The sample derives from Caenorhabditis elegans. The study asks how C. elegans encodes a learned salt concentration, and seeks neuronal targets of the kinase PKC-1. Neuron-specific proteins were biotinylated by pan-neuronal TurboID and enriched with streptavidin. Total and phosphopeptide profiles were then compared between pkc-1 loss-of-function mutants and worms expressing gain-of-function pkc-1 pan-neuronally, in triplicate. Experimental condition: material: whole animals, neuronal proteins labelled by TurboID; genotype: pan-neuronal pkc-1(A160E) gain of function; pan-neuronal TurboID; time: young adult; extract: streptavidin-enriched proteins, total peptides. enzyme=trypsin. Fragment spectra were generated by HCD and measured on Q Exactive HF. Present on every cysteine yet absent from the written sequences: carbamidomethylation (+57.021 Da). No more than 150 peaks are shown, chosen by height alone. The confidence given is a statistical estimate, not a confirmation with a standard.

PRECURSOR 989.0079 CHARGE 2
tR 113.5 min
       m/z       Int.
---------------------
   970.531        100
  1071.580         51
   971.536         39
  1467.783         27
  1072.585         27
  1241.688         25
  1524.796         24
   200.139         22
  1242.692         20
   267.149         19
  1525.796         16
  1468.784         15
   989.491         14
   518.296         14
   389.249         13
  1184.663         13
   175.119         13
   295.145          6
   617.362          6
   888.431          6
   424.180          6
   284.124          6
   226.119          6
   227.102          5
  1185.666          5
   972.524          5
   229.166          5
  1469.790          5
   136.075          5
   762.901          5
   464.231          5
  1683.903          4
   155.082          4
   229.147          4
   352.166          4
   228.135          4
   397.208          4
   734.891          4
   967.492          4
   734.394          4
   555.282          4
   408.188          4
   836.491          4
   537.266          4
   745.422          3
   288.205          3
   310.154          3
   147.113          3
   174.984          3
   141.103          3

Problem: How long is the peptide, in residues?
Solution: The peptide is 18 residues long.

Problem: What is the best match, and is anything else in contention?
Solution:
1) FFGTGPEGLTPQQVETLR, probability 99%

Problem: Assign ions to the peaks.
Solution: 175.119 -> y1, 288.205 -> y2, 389.249 -> y3, 518.296 -> y4, 617.362 -> y5, 745.422 -> y6, 970.531 -> y8, 1071.580 -> y9, 1184.663 -> y10, 1241.688 -> y11, 1467.783 -> y13, 734.394 -> y13++, 1524.796 -> y14, 762.901 -> y14++, 295.145 -> b2, 352.166 -> b3, 888.431 -> b9-H2O, 267.149 -> a2, 155.082 -> internal-GP, 200.139 -> internal-QV-CO, 226.119 -> internal-PQ, 227.102 -> internal-PE, 228.135 -> internal-QV, 284.124 -> internal-GPE, 397.208 -> internal-PEGL, 734.891 -> y13++ isotope, 971.536 -> y8 isotope, 1072.585 -> y9 isotope, 1185.666 -> y10 isotope, 1242.692 -> y11 isotope, 1468.784 -> y13 isotope, 1469.790 -> y13 2nd isotope, 1525.796 -> y14 isotope

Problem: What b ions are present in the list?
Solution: b2 and b3.

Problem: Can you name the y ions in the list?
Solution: y1, y2, y3, y4, y5, y6, y8, y9, y10, y11, y13 and y14.

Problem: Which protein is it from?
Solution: Calcium-transporting ATPase (sca-1, G5EEK8), residues 15 to 32.

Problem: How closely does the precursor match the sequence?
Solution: The computed m/z is 989.0074; the error is therefore +0.5 ppm.